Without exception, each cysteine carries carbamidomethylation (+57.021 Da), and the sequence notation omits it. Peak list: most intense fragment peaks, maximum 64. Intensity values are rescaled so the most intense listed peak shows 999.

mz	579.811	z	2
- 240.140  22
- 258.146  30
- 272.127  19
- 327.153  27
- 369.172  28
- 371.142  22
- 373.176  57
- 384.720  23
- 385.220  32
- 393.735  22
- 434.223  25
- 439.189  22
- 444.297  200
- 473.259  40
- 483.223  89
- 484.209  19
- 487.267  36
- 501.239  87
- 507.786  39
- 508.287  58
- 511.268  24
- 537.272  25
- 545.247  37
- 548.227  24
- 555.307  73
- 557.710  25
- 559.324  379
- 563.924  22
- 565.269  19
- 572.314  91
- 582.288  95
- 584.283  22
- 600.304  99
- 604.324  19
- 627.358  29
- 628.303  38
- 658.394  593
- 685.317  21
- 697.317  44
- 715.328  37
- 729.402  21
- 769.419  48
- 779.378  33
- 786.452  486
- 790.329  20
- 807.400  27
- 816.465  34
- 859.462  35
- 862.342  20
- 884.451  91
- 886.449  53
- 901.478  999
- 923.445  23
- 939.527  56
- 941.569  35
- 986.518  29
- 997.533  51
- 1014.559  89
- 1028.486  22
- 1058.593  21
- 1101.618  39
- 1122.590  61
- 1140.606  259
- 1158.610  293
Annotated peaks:
240.140 b3-H2O
258.146 b3
272.127 int VDG
373.176 b4
384.720 y7-H2O^2
385.220 y7-NH3^2
393.735 y7^2
444.297 y4
483.223 b5-H2O
484.209 b5-NH3
501.239 b5
507.786 y9^2
559.324 y5
582.288 b6-H2O
600.304 b6
658.394 y6
697.317 b7-H2O
715.328 b7
769.419 y7-NH3
786.452 y7
884.451 y8-NH3
901.478 y8
997.533 y9-NH3
1014.559 y9
Assignment: GSIDQVDGIVR (secure)
Mods: none | Theoretical neutral mass: 1157.6041 Da | Explained intensity: 67% | Residues whose order the peaks leave open: G1-S2, G8-R11

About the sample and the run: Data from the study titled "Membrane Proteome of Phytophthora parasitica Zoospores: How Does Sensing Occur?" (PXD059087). Origin (species): Phytophthora nicotianae. The sample: material: zoospore flagella membrane fraction; time: zoospore stage; medium: V8 liquid medium, then 2% water agar for 7 days, zoospores released in water; extract: membrane-enriched (Mem-PER), SDS-PAGE gel band in-gel tryptic digest. The protease used was trypsin. The instrument was timsTOF Pro.